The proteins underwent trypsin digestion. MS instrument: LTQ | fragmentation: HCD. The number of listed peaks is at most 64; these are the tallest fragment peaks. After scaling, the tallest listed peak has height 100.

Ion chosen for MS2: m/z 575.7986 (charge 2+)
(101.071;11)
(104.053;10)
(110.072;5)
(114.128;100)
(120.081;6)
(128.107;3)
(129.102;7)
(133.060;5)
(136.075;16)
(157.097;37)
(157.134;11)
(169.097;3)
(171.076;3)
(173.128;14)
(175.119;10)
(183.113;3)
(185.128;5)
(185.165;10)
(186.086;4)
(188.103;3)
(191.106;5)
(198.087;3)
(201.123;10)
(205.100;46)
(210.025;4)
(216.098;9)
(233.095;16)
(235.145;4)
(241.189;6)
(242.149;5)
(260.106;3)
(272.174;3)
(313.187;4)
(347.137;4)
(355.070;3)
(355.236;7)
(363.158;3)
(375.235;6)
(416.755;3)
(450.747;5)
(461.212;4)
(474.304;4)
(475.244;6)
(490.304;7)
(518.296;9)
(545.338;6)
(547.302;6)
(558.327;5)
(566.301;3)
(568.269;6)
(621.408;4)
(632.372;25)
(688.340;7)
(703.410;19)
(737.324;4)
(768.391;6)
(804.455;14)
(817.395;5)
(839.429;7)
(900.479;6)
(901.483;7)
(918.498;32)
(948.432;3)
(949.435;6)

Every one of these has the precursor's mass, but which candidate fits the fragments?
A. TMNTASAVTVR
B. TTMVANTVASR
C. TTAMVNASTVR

A, sequence TMNTASAVTVR. b and y ions with a match: 10 for A, 1 for B and 2 for C.

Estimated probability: 0.99
Peak labels:
104.053 immonium M
175.119 y1
205.100 a2
233.095 b2
347.137 b3
375.235 y3
450.747 y9-18^2
474.304 y4
545.338 y5
632.372 y6
703.410 y7
804.455 y8
918.498 y9